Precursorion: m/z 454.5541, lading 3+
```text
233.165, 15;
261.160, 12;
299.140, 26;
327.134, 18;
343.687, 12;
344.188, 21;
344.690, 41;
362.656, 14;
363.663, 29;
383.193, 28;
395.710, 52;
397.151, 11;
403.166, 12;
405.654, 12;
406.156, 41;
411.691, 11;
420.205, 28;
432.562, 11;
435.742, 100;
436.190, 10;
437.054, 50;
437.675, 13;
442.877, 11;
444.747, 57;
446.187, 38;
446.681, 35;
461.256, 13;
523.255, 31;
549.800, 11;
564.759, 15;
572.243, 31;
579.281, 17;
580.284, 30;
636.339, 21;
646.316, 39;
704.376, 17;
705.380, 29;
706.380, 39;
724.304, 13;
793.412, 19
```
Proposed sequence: GREDNPGIM[Oxidation]AASK [90%]
Modified residues: oxidation on M9
Formula: C54H92N18O21S
Calculated monoisotopic mass: 1360.6405 Da
Error: -0.0 ppm
Bond coverage: 4 of 12
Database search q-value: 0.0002
Precursor neutral mass: 1360.640 Da
Peak assignments: 395.710 -> y8^2, 572.243 -> b5, 523.255 -> y5, 363.663 -> b7^2, 420.205 -> b8^2, 636.339 -> y6, 564.759 -> b11^2, 411.691 -> b8-NH3^2

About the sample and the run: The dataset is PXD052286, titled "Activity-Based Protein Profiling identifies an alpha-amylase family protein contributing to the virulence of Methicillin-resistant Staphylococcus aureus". The sample was taken from Staphylococcus aureus. The sample: strain: USA300 JE2; material: cells; medium: tryptic soy agar with 100 mM MgCl2; time: 24 h growth; extract: streptavidin enrichment of probe-labelled proteins. The sample was digested using trypsin. Acquired on LTQ Orbitrap with CID.